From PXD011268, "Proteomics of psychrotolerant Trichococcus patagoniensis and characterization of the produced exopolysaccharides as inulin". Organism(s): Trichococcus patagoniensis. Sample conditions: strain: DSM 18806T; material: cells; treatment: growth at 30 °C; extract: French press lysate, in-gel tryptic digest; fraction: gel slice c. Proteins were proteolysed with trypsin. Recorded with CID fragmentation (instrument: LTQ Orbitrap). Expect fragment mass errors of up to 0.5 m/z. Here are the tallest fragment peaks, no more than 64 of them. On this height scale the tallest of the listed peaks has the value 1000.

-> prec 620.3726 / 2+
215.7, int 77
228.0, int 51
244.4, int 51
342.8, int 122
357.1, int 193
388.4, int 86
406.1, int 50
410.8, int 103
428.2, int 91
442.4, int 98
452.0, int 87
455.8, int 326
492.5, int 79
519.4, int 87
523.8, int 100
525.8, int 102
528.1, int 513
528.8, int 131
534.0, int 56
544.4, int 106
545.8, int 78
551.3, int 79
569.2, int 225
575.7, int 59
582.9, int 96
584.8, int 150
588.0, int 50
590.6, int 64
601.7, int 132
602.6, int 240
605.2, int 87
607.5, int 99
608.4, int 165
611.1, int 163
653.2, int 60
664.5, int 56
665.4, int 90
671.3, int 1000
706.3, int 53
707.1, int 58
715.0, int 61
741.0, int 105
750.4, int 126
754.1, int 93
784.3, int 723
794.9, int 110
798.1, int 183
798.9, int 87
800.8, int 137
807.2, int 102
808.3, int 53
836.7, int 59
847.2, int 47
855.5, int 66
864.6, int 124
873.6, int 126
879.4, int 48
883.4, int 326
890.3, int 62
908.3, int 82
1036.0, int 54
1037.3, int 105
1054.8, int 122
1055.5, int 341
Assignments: {"357.1": "b4", "428.2": "y4-NH3 or a5", "442.4": "y8 2+", "528.1": "y10 2+", "551.3": "b6-H2O", "569.2": "b6", "584.8": "y11 2+", "611.1": "parent-H2O 2+", "653.2": "y6-H2O", "671.3": "y6", "784.3": "y7", "883.4": "y8", "890.3": "b9-H2O", "908.3": "b9", "1055.5": "y10"}
Proposed sequence: AIGDVLPELKGK, probability 99%
Modifications: none | Theoretical neutral mass: 1238.7234 Da | Precursor mass error: +5.8 ppm | Protein: Glyceraldehyde-3-phosphate dehydrogenase (C8U37_105161, A0A2T5IN64) | Protein positions: 216-227 | Organism: Trichococcus patagoniensis | Residues whose order the peaks leave open: G3-D4, P7-L9, K10-K12